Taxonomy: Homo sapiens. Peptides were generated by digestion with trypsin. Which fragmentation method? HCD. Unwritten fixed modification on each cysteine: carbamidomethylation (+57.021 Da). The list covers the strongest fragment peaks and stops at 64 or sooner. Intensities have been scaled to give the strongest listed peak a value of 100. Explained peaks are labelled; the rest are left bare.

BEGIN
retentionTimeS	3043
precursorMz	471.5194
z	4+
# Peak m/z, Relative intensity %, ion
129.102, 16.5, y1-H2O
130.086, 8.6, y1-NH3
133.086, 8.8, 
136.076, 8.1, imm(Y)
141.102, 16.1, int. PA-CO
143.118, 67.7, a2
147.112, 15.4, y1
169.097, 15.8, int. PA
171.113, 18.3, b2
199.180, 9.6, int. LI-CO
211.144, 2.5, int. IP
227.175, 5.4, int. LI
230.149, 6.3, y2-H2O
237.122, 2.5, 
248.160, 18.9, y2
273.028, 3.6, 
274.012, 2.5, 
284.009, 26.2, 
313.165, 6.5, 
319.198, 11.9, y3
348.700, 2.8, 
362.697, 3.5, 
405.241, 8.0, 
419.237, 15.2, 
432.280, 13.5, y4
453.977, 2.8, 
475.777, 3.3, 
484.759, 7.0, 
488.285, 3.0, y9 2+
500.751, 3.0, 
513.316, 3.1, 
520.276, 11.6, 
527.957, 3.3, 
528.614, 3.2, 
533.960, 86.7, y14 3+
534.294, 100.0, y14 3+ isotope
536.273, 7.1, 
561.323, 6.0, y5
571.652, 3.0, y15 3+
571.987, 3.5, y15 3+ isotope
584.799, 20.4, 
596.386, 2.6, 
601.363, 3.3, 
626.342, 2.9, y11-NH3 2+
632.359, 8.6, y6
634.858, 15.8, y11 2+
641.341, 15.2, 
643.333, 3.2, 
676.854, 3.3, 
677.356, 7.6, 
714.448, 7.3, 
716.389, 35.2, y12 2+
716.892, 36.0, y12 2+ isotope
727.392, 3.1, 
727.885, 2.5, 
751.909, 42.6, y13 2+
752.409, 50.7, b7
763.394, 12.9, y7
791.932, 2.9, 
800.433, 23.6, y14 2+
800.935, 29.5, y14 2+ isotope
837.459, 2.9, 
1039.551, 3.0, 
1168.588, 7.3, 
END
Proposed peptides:
#1 GLIPAYHRVIMAELATK, 99%
Chemical formula: C86H143N23O22S
Taxon: Homo sapiens
Observed mass: 1882.048 Da
Order taken from the database: G1-L2, V9-I10